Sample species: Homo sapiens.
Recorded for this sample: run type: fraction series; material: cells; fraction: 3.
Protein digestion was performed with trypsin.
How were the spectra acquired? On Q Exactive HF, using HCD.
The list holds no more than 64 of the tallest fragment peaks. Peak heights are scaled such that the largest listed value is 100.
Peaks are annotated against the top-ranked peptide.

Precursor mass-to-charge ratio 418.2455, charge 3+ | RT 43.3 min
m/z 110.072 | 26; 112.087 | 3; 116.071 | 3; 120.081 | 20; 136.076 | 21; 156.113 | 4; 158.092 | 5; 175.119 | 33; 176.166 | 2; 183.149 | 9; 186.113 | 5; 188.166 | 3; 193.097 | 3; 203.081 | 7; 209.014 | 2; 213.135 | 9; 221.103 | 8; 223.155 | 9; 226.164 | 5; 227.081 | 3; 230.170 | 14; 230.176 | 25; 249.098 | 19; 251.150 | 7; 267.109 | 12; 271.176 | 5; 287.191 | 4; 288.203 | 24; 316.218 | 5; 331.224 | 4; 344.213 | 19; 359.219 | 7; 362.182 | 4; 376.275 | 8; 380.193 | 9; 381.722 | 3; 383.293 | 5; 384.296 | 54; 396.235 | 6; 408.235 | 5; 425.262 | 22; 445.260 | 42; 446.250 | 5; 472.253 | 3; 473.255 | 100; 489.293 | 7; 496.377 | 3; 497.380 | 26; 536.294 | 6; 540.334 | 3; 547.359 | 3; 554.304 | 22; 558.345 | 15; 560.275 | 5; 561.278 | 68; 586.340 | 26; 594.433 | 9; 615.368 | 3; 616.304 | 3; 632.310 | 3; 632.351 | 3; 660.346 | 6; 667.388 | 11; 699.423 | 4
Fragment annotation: y1 at 175.119 | y2 at 288.203 | y3 at 425.262 | y3++ at 213.135 | y4 at 554.304 | y5 at 667.388 | b1 at 287.191 | b2 at 344.213 | b3 at 473.255 | b4 at 586.340 | b5 at 699.423 | y1-NH3 at 158.092 | y2-NH3 at 271.176 | y3-NH3 at 408.235 | y4-H2O at 536.294 | a2 at 316.218 | a3 at 445.260 | a4 at 558.345 | int. HI-CO at 223.155 | int. EH-H2O at 249.098 | int. HI at 251.150 | int. EH at 267.109 | int. LEH-H2O at 362.182 | int. LEH at 380.193 | H immonium at 110.072 | R-NH3 immonium at 112.087 | whole tag at 230.170
Candidates:
1) [+229.1629]-GGELLEHIR (99%)
Calculated monoisotopic mass: 1251.7138 Da
Precursor error: +0.7 ppm
Explained intensity: 56%
Cleavages seen: 8 of 8
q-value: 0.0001
Protein match: Ribosomal protein S6 kinase alpha-4 (RPS6KA4, O75676)
Location: 488-496
Residues the ladder does not order: none